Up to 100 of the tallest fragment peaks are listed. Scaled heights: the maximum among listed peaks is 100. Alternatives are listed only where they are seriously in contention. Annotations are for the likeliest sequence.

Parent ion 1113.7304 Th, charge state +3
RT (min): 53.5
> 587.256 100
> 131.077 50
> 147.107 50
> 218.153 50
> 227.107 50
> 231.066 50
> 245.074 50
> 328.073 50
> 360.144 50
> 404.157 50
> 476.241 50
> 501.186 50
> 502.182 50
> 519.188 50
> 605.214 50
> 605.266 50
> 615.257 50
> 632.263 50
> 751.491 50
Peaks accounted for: 218.153 y2 +AK, 476.241 y4 +EE, 605.266 y5 +E, 404.157 b4, 519.188 b5 +D, 632.263 b6 +L, 587.256 y5-H2O, 501.186 b5-H2O, 245.074 int DE
Putative IDs: {"MGTNDLPET[+79.9663]TDDEEGDDDDDDDEDEEEAK": "30%", "MGTNDLPETT[+79.9663]DDEEGDDDDDDDEDEEEAK": "30%", "none of these": "40%"}
Same sequence; the site is what is uncertain.
Observed mass: 3338.169 Da

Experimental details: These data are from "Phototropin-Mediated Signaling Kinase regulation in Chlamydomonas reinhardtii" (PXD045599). This one is from Chlamydomonas reinhardtii. Protein cleavage by trypsin. The experiment used TripleTOF 5600 as its mass spectrometer.